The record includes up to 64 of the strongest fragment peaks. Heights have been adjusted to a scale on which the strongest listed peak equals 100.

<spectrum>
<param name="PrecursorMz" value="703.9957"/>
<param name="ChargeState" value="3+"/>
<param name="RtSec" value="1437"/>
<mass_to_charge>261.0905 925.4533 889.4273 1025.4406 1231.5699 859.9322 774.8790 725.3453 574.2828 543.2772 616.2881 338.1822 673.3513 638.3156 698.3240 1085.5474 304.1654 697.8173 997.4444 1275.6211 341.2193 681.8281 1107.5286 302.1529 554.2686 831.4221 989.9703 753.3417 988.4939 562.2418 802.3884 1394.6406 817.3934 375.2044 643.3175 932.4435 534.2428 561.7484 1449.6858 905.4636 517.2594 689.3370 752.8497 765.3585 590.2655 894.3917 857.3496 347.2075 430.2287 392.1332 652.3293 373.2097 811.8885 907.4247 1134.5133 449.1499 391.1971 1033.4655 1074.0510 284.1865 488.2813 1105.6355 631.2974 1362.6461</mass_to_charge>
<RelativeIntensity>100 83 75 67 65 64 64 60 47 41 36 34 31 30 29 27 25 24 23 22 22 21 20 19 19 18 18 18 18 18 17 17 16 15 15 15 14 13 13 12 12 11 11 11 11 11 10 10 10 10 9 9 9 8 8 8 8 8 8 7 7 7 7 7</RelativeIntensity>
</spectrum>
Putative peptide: no reliable match
Precursor neutral mass: 2108.965 Da

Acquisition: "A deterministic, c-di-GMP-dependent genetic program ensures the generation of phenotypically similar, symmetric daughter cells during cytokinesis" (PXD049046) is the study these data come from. Material from Myxococcus xanthus was analysed. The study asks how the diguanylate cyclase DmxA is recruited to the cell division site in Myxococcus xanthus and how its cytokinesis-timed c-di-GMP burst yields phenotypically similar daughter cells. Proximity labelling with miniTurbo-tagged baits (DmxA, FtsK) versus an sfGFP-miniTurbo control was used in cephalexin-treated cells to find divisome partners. Experimental condition: material: cells; treatment: biotin 100 µM and cephalexin 35 µg/ml; time: 4 h; medium: 1% CTT liquid medium; extract: streptavidin enrichment of biotinylated proteins, on-bead tryptic digest. Digestion of the proteins employed trypsin. For these measurements the instrument was Orbitrap Exploris 480 and fragmentation was done by HCD.